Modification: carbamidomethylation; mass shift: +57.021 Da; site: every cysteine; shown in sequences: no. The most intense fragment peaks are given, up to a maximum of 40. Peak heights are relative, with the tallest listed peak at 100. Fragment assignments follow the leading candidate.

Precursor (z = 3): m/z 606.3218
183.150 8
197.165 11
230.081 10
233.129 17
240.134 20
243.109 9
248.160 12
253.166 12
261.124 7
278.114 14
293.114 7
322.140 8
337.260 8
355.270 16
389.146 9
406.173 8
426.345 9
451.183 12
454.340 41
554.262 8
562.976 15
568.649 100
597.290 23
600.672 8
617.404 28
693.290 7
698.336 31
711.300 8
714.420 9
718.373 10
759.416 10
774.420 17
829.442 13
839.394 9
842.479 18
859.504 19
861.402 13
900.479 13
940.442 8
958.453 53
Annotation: 248.160: y2 | 597.290: y5 | 698.336: y6 | 861.402: y7 | 958.453: y8 | 355.270: b3 | 454.340: b4 | 617.404: b5 | 859.504: b7 | 940.442: y8-18 | 337.260: b3-18 | 714.420: b6-17 | 842.479: b7-17 | 426.345: a4 | 233.129: int. PY-28 | 243.109: int. NQ | 261.124: int. PY | 278.114: int. YN | 293.114: int. YE | 322.140: int. YTG | 406.173: int. YNQ | 451.183: int. TGYE | 711.300: int. PYTGYE
Candidate: KIIVYNQPYTGYEKT, probability 99%
Elemental formula: C85H129N19O25
Calculated monoisotopic mass: 1815.9407 Da
Precursor error: +1.6 ppm
Backbone bonds with an ion: 8 of 14
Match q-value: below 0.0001
From protein: Carboxypeptidase Q (Cpq, Q9WVJ3)
Residues: 167-181
Taxon: Mus musculus
Residues whose order the peaks leave open: K1-I3, N6-Q7, G11-E13, K14-T15

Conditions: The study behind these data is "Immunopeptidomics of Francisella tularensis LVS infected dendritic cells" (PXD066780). The peptides went into the measurement without being digested by a protease. What were the spectra measured on? Q Exactive.